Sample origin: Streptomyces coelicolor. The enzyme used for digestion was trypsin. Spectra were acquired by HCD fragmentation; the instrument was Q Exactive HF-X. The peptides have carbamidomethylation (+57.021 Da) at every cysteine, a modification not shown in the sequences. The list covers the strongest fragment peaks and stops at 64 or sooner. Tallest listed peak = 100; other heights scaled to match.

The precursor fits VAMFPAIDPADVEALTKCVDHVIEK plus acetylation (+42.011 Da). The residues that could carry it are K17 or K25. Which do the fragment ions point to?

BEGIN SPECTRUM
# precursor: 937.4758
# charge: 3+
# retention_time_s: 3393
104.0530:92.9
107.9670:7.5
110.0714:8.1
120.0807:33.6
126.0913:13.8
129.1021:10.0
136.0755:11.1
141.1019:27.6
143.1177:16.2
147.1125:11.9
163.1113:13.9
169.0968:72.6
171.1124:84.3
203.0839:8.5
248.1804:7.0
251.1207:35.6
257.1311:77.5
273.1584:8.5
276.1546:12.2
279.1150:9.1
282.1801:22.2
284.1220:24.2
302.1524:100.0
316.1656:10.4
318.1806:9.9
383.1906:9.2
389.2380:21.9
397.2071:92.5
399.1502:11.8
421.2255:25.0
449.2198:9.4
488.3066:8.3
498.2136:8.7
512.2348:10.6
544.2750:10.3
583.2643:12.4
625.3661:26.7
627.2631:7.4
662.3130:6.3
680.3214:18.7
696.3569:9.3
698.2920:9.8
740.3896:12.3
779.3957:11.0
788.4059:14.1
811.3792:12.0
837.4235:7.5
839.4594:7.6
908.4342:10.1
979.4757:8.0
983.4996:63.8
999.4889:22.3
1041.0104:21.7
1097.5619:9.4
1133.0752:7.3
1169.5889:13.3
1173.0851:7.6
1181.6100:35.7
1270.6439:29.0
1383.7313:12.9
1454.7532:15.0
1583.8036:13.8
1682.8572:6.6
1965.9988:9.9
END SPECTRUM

Fits K17, not K25: y3 at 389.2380, y5 at 625.3661 and y8 at 999.4889. The peptide is VAMFPAIDPADVEALTK(+42.01)CVDHVIEK, with the modification on K17.

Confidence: very strong
Annotation: 104.05 = immonium M, 110.07 = immonium H, 120.08 = immonium F, 126.09 = immonium K(ac)-NH3, 129.10 = y1-H2O, 141.10 = internal PA-CO, 143.12 = a2, 147.11 = y1, 169.10 = internal PA, 171.11 = b2, 203.08 = internal AM, 251.12 = internal MF-CO, 276.15 = y2, 279.12 = internal MF, 282.18 = internal PAI, 284.12 = internal DPA, 302.15 = b3, 316.17 = internal FPA, 383.19 = internal PADV, 389.24 = y3, 397.21 = internal PAID, 399.15 = internal DPAD, 421.23 = a4, 449.22 = b4, 488.31 = y4, 512.23 = internal PADVE, 625.37 = y5, 740.39 = y6, 839.46 = y7, 983.50 = y17++, 999.49 = y8, 1041.01 = y18++, 1097.56 = y19++, 1133.08 = y20++, 1169.59 = y9, 1173.09 = y21-NH3++, 1270.64 = y10, 1383.73 = y11, 1454.75 = y12, 1583.80 = y13, 1966.00 = y17